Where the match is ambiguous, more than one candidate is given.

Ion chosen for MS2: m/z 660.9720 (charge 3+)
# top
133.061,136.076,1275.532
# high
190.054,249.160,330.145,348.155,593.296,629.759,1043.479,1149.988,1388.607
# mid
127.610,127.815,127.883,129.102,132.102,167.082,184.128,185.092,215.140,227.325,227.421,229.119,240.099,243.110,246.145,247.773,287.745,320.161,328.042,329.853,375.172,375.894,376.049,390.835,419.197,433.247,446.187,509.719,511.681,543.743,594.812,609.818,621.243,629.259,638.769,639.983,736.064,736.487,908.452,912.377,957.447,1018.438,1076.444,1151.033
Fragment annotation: y1 +N = 133.061; y2 +L = 246.145; y5 +PSY = 593.296; b1 +(+42.01)-M(+15.99) = 190.054; b8 = 1018.438; b8 2+ = 509.719; b10 +QE = 1275.532; b11 +I = 1388.607; y2-NH3 = 229.119; b2-CH4SO = 240.099; b10-H2O 2+ = 629.259; b10-NH3 2+ = 629.759; internal PS-H2O = 167.082; internal PS = 185.092; internal NQ = 243.110; internal PSY-H2O = 330.145; internal PSY = 348.155; imm Y = 136.076
Best candidate: (+42.01)-M(+15.99)NQTDKNQQEIPSYLN
Certainty: 0.90
Elemental formula: C82H129N23O32S
Monoisotopic mass: 1979.8895 Da
Error: +2.4 ppm
Intensity explained: 52%
Bond coverage: 6 of 15
Measured neutral mass: 1979.894 Da

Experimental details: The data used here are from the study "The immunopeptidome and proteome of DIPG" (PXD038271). The sample material stems from Homo sapiens. Experimental condition: strain: SU-DIPG38; material: cultured cells; health: diffuse intrinsic pontine glioma; medium: tumor stem medium; extract: HLA-A2 peptide pull-down (BB7.2); method: Q Exactive Plus, nanoLC-MS/MS DDA. No protease was added before measurement.